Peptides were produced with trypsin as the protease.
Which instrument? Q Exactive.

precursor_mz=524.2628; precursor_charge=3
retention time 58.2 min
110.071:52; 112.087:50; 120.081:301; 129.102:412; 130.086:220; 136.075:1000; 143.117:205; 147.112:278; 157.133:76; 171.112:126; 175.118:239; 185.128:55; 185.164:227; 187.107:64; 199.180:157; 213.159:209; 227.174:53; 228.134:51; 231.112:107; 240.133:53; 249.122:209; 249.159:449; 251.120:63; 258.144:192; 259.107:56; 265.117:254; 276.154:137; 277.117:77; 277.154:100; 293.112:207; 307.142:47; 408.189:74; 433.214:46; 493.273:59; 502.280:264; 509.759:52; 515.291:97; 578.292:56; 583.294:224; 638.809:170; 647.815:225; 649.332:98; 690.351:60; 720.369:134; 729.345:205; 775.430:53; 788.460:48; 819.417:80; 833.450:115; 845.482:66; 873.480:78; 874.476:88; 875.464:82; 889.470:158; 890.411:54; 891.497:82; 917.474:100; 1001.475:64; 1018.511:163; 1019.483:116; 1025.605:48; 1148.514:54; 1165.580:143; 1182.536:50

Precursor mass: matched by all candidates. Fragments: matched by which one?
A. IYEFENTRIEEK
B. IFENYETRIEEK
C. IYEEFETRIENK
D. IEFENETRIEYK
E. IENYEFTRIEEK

Answer: A
Totals of matched b and y ions: 11 for A, 4 for B, 7 for C, 3 for D and 4 for E.

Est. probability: 0.99
Peak annotations:
mz,ion
112.087,imm R-NH3
120.081,imm F
129.102,y1-H2O
130.086,y1-NH3
136.075,imm Y
147.112,y1
249.122,int(EF-CO)
249.159,a2
258.144,y2-H2O
259.107,int(EF-H2O)
265.117,int(YE-CO)
276.154,y2
277.117,int(EF)
277.154,b2
293.112,int(YE)
509.759,y8 2+
583.294,y9 2+
638.809,y10-H2O 2+
647.815,y10 2+
729.345,y11 2+
775.430,y6
889.470,y7
1018.511,y8
1165.580,y9